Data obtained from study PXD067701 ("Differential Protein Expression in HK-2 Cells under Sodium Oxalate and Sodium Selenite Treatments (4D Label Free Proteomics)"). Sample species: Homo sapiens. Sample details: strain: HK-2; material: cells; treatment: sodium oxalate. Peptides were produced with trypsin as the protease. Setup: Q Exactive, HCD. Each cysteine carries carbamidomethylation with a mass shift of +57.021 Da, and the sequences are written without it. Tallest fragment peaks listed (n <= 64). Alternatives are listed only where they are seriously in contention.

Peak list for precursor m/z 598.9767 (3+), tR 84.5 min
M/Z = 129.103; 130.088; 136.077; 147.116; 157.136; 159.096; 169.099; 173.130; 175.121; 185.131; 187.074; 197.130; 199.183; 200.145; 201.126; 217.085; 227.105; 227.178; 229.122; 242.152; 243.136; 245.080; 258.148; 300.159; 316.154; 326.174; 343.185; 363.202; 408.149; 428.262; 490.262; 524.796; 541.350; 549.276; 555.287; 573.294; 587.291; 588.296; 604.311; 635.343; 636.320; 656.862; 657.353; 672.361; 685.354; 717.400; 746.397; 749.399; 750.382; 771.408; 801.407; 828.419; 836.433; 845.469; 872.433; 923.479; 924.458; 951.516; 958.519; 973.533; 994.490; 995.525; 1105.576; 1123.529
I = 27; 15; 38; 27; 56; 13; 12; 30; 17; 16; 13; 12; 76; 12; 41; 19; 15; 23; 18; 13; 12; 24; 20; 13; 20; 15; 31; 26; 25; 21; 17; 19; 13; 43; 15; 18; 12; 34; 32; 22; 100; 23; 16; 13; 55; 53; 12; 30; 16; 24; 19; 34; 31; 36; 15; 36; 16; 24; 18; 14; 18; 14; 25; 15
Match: SGLSEVVEASSLSWSTR [0.99]
Mods: none
Explained intensity: 28%
Protein: Vesicle transport protein SFT2B (SFT2D2, O95562)
Protein's organism: Homo sapiens
Stretches of unproven order: S1-L3, S4-V6, S15-T16
Peak assignments: 175.121 y1 | 363.202 y3 | 549.276 y4 | 636.320 y5 | 749.399 y6 | 836.433 y7 | 923.479 y8 | 994.490 y9 | 1123.529 y10 | 258.148 b3 | 573.294 b6 | 672.361 b7 | 801.407 b8 | 872.433 b9 | 555.287 b6-H2O | 300.159 int VEA | 316.154 int SEV